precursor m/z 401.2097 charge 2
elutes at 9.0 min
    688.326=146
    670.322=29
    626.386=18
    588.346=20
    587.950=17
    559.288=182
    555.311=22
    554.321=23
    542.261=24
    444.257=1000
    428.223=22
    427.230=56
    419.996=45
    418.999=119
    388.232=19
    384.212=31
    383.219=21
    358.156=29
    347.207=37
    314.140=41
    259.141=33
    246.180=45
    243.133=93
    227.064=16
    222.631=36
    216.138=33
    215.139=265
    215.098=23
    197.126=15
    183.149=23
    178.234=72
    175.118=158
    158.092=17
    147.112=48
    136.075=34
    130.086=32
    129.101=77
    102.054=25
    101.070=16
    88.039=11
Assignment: LEDPATR
P(correct): 0.99
Also possible: nothing close
Chemical formula: C33H56N10O13
Calculated monoisotopic mass: 800.4028 Da
Intensity explained: 72%
Bonds covered: 5 of 6
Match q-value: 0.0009
From protein: Uncharacterized protein (I4F81_012434, A0ACC3CIG6)
Observed mass: 800.405 Da
Matched peaks: 88.039 is Imm-D, 102.054 is Imm-E, 158.092 is y1-17, 175.118 is y1, 215.139 is a2, 222.631 is y4^2, 243.133 is b2, 259.141 is y2-17, 347.207 is y3, 358.156 is b3, 427.230 is y4-17, 444.257 is y4, 542.261 is y5-17, 559.288 is y5, 670.322 is y6-18, 688.326 is y6

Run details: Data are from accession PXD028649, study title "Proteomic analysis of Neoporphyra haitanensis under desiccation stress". The sample was taken from Pyropia haitanensis. Sample conditions: material: thalli; treatment: desiccation to 5% relative water content. Protease for the digest: trypsin. MS2 spectra: HCD, acquired on Orbitrap Fusion Lumos.